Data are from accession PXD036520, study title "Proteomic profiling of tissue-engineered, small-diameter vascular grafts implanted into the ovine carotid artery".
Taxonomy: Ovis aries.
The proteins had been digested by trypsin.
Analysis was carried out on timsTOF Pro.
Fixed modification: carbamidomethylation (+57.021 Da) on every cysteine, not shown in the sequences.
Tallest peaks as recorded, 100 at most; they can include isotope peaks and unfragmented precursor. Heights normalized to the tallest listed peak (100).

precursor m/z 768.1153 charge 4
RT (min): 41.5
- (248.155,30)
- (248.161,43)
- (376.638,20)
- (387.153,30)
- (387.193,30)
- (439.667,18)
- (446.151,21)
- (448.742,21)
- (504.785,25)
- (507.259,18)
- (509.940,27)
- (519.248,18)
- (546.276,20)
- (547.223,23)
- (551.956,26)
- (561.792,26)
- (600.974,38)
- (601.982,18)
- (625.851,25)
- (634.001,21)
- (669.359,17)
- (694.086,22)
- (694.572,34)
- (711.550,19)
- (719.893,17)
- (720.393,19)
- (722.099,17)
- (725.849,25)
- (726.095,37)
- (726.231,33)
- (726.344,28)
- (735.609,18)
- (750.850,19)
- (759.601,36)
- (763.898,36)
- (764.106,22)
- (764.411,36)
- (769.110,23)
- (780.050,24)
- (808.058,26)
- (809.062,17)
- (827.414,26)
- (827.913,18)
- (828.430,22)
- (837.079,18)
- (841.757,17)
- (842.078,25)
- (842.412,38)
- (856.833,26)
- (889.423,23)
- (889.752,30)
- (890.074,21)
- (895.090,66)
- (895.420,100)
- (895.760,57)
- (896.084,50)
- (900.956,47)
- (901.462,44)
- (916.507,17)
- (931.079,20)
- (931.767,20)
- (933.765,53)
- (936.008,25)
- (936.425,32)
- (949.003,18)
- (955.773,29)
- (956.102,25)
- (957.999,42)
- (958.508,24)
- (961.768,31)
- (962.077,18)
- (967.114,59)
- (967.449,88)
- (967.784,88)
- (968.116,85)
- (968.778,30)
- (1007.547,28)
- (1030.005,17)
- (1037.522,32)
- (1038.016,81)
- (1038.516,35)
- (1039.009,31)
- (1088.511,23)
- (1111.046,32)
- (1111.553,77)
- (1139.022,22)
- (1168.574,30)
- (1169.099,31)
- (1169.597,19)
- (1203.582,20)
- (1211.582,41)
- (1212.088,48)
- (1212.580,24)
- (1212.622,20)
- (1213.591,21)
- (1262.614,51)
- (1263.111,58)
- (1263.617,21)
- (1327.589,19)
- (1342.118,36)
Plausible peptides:
* AVTDCTSNFCLFQSTSKDLLFRDDTK - 99%
Mods: only the fixed ones
Mass error: +3.3 ppm
Residues the ladder does not order: A1-V2, T3-D4, S7-N8, C10-L11, Q13-S14, L20-D24, T25-K26
Annotated peaks: 248.161 [y2], 1007.547 [y8], 561.792 [y9(2+)], 625.851 [y10(2+)], 669.359 [y11(2+)], 719.893 [y12(2+)], 827.414 [y14(2+)], 551.956 [y14(3+)], 900.956 [y15(2+)], 600.974 [y15(3+)], 1037.522 [y17(2+)], 1111.046 [y18(2+)], 1211.582 [y20(2+)], 808.058 [y20(3+)], 841.757 [y21(3+)], 1342.118 [y22(2+)], 895.090 [y22(3+)], 967.114 [y24(3+)], 387.193 [b4], 547.223 [b5], 1088.511 [b19(2+)], 949.003 [y16-NH3(2+)], 720.393 [y12(2+) M+1], 827.913 [y14(2+) M+1], 895.420 [y22(3+) M+1], 895.760 [y22(3+) M+2], 901.462 [y15(2+) M+1], 967.449 [y24(3+) M+1], 967.784 [y24(3+) M+2], 968.116 [y24(3+) M+3], 1111.553 [y18(2+) M+1], 1212.088 [y20(2+) M+1], 1212.580 [y20(2+) M+2]